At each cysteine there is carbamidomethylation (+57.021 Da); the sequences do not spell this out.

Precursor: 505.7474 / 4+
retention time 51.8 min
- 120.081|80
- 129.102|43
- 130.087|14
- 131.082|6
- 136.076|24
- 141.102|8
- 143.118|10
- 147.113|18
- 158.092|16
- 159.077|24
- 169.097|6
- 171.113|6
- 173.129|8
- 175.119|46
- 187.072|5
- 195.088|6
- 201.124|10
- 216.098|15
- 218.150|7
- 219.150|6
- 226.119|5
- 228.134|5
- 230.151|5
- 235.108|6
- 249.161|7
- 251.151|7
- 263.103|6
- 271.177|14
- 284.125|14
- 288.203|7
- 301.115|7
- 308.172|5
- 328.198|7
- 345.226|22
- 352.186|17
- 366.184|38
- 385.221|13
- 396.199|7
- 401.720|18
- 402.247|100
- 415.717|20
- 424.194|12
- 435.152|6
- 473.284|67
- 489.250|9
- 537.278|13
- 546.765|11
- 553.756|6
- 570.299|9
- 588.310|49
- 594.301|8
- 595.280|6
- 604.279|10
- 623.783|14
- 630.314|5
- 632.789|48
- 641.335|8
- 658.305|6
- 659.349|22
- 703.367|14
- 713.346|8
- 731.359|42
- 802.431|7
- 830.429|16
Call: TGGAHLGHVFDDGPADAGGLR
Certainty: 0.99
Next best: nothing close
Mods: none
Elemental formula: C86H130N28O29
Calculated mass: 2018.9559 Da
Mass error: +2.3 ppm
Intensity explained: 82%
From protein: Peptide methionine sulfoxide reductase MsrA (msrA, Q73PT7)
Protein positions: 263-283
Protein's organism: Treponema denticola
Precursor neutral mass: 2018.960 Da
Order not shown by the fragments: T1-G2, A4-H5
Assignments:
  175.119 y(1)
  288.203 y(2)
  345.226 y(3)
  402.247 y(4)
  473.284 y(5)
  588.310 y(6)
  659.349 y(7)
  159.077 b(2)
  216.098 b(3)
  424.194 b(5)
  537.278 b(6)
  594.301 b(7)
  731.359 b(8)
  366.184 b(8)²⁺
  830.429 b(9)
  415.717 b(9)²⁺
  489.250 b(10)²⁺
  546.765 b(11)²⁺
  604.279 b(12)²⁺
  632.789 b(13)²⁺
  158.092 y(1)-NH3
  271.177 y(2)-NH3
  328.198 y(3)-NH3
  385.221 y(4)-NH3
  570.299 y(6)-H2O
  641.335 y(7)-H2O
  713.346 b(8)-H2O
  623.783 b(13)-H2O²⁺
  131.082 a(2)
  396.199 a(5)
  703.367 a(8)
  802.431 a(9)
  141.102 internal PA-CO
  143.118 internal LG-CO
  169.097 internal PA
  171.113 internal LG
  187.072 internal AD
  195.088 internal GH
  226.119 internal GPA
  228.134 internal GGL
  235.108 internal FD-CO
  251.151 internal HL
  263.103 internal FD
  284.125 internal PAD
  301.115 internal DAGG
  308.172 internal HLG
  435.152 internal FDDG
  120.081 immonium F

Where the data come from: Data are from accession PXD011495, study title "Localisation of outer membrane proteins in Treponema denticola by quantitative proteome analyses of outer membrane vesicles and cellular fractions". The analysed material came from Treponema denticola ATCC 35405. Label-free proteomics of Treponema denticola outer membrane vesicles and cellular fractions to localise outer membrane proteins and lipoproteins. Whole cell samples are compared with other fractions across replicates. SDS-PAGE for 6 min, in-gel trypsin digestion, Orbitrap (Q Exactive) LC-MS/MS, label-free quantification with MaxQuant. Sample conditions: strain: ATCC 35405. Digestion was done with trypsin. Instrument: Q Exactive (fragmentation by HCD).